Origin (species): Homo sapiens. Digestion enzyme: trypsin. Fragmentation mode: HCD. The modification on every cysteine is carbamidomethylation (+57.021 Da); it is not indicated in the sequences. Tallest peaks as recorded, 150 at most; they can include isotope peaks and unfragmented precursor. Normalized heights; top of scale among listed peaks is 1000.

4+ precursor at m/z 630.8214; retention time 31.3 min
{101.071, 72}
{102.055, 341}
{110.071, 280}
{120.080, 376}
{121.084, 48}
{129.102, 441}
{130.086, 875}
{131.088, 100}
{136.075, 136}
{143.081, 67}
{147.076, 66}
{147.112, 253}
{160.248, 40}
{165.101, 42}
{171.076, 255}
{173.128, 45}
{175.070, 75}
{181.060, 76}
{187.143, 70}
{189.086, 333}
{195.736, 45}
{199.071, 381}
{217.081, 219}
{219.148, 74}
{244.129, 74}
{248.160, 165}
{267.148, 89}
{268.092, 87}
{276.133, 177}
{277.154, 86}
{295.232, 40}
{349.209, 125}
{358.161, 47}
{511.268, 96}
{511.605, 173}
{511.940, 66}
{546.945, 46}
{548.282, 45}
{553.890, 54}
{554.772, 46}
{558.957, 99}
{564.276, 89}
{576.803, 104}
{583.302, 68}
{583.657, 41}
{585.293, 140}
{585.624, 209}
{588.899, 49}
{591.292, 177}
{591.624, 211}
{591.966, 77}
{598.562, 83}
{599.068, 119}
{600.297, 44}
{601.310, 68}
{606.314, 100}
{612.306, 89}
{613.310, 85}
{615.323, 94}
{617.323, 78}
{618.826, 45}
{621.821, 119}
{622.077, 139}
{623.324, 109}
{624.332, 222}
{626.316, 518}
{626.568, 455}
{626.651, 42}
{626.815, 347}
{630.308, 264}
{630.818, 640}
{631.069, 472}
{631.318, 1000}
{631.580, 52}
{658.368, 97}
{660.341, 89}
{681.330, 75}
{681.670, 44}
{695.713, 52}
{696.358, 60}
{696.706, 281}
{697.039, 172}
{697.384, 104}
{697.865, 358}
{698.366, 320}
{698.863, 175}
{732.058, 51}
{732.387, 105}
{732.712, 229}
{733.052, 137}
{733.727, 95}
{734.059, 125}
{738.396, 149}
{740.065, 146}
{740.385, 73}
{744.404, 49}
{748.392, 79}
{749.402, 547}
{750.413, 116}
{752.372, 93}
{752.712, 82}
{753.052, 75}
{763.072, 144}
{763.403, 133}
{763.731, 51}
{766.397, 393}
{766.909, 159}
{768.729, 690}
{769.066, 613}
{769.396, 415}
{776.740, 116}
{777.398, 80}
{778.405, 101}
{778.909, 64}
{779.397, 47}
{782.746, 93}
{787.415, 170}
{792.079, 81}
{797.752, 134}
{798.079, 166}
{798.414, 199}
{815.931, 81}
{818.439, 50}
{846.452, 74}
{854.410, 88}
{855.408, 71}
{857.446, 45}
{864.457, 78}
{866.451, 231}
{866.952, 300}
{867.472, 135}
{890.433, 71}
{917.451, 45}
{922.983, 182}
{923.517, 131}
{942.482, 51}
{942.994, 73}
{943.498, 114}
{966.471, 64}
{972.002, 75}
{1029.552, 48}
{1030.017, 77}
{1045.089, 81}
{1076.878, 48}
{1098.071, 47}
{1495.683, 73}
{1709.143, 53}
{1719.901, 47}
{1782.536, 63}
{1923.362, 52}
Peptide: [+42.0106]-SSSEDKITVHFINRDGETLTTK
Confidence in the match: 0.99
Elemental formula: C107H174N30O40
Monoisotopic mass: 2519.2504 Da
Precursor error: +2.4 ppm
Intensity explained: 61%
Bond coverage: 14 of 21
Protein match: Adrenodoxin, mitochondrial (FDX1, P10109)
Taxon: Homo sapiens
Precursor neutral mass: 2519.256 Da
Stretches of unproven order: S3-E4, I12-D15, G16-L19
Identified fragments: 102.055 -> a1 | 110.071 -> immonium H | 120.080 -> immonium F | 121.084 -> immonium F M+1 | 129.102 -> y1-H2O | 130.086 -> y1-NH3 | 131.088 -> y1-NH3 M+1 | 147.076 -> int SS-CO | 147.112 -> y1 | 175.070 -> int SS | 189.086 -> a2 | 199.071 -> b2-H2O | 217.081 -> b2 | 244.129 -> int DK | 248.160 -> y2 | 349.209 -> y3 | 511.268 -> y13³⁺ | 511.605 -> y13³⁺ M+1 | 511.940 -> y13³⁺ M+2 | 554.772 -> b10-H2O²⁺ | 576.803 -> y20⁴⁺ | 591.292 -> b15³⁺ | 591.624 -> b15³⁺ M+1 | 598.562 -> y21⁴⁺ | 615.323 -> y11-H2O²⁺ | 624.332 -> y11²⁺ | 626.316 -> prec-H2O⁴⁺ | 626.568 -> prec-NH3⁴⁺ | 626.815 -> prec-NH3⁴⁺ M+1 | 630.818 -> prec⁴⁺ | 631.069 -> prec⁴⁺ M+1 | 631.318 -> prec⁴⁺ M+2 | 658.368 -> y17³⁺ | 696.706 -> y18³⁺ | 697.039 -> y18³⁺ M+1 | 697.865 -> y12²⁺ | 698.366 -> y12²⁺ M+1 | 698.863 -> y12²⁺ M+2 | 732.387 -> y7-NH3 | 749.402 -> y7 | 766.397 -> y13²⁺ | 768.729 -> y20³⁺ | 769.066 -> y20³⁺ M+1 | 769.396 -> y20³⁺ M+2 | 797.752 -> y21³⁺ | 815.931 -> y14²⁺ | 857.446 -> y15-H2O²⁺ | 866.451 -> y15²⁺ | 866.952 -> y15²⁺ M+1 | 922.983 -> y16²⁺